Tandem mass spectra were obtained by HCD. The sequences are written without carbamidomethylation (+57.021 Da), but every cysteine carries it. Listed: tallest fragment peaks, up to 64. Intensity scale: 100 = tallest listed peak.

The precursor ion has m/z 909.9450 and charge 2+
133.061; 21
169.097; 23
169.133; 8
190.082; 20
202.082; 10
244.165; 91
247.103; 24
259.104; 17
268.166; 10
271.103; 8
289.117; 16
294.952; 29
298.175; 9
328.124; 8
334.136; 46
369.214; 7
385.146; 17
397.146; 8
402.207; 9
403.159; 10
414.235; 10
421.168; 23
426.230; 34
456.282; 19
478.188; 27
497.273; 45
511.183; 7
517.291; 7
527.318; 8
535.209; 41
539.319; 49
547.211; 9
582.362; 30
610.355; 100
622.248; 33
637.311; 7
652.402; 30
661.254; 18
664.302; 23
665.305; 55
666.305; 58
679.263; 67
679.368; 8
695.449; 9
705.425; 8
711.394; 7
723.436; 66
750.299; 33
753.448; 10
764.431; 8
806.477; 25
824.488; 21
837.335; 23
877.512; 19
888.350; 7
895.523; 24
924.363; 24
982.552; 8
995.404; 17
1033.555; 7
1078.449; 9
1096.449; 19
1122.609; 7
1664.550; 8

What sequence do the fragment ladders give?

The precursor appears at m/z 909.9450 with charge 2+; its neutral mass is 1817.875 Da.

Here is the y series, read from the C-terminus and starting from water plus a proton (19.018):
y? 133.061: +114.043 = a gap consistent with N, or G + G
y? 190.082: +57.021 = G
y? 247.103: +57.021 = G
y? 334.136: +87.033 = S
y? 421.168: +87.032 = S
y? 478.188: +57.020 = G
y? 535.209: +57.021 = G
y? 622.248: +87.039 = S
y? 679.263: +57.015 = G
y? 750.299: +71.036 = A
y? 837.335: +87.036 = S
y? 924.363: +87.028 = S
y? 995.404: +71.041 = A
y? 1096.449: +101.045 = T
From the end of the y ladder to the whole peptide (MH+): 722.43 = a gap, left open

The b ions, taken from the N-terminus, build up from a proton (1.007):
b2 169.097: +168.090 = a gap that could be A + P
b3 268.166: +99.069 = V
b4 369.214: +101.048 = T
b5 426.230: +57.016 = G
b6 497.273: +71.043 = A
b7 610.355: +113.082 = L/I
b8 723.436: +113.081 = L/I
b9 824.488: +101.052 = T
b10 895.523: +71.035 = A
b11 982.552: +87.029 = S

These steps get as far as [168.090 Da]VTGALLTASSAGSGGSSGG[114.043 Da], leaving the gaps open. Any L could be I.

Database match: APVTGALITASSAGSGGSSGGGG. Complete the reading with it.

The gap of 168.090 is AP, calculated 168.090.
The gap of 114.043 is GG, calculated 114.043.
Its calculated mass is 1817.876 Da, and the precursor gives 1817.875.

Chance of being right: 99%
Annotation:
133.061,y2
190.082,y3
247.103,y4
334.136,y5
421.168,y6
478.188,y7
535.209,y8
622.248,y9
679.263,y10
750.299,y11
837.335,y12
924.363,y13
995.404,y14
1096.449,y15
169.097,b2
268.166,b3
369.214,b4
426.230,b5
497.273,b6
610.355,b7
723.436,b8
824.488,b9
895.523,b10
982.552,b11
403.159,y6-H2O
661.254,y10-H2O
1078.449,y15-H2O
705.425,b8-H2O
806.477,b9-H2O
877.512,b10-H2O
1122.609,b13-H2O
582.362,a7
695.449,a8
202.082,GSG internal
259.104,GSGG internal
298.175,PVT internal
539.319,PVTGAL internal